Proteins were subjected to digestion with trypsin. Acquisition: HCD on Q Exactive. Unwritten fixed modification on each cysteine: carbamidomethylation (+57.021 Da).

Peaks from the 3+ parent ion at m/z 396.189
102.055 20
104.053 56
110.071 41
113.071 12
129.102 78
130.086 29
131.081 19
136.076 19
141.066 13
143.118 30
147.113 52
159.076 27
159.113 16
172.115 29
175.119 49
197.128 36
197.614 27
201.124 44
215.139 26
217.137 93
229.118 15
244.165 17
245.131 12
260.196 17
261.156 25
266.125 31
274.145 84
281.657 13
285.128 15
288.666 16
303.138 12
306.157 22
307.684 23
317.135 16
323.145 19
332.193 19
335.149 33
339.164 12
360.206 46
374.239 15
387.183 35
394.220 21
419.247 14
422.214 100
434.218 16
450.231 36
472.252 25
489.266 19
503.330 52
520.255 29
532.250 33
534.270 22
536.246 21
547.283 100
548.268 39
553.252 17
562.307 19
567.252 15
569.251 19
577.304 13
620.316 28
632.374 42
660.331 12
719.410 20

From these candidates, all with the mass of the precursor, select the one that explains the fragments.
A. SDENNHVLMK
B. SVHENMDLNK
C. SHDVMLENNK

SVHENMDLNK (B). Ion types: b and y; matched: 1 for A, 6 for B and 3 for C.

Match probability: 0.99
Interpreted peaks: y(1)-H2O at 129.102; M immonium at 104.053; y(1) at 147.113; H immonium at 110.071; y(1)-NH3 at 130.086; y(2) at 261.156; b(3)-H2O at 306.157; E immonium at 102.055; y(4) at 489.266; y(2)++ at 131.081; a(2) at 159.113; y(3) at 374.239; b(5) at 567.252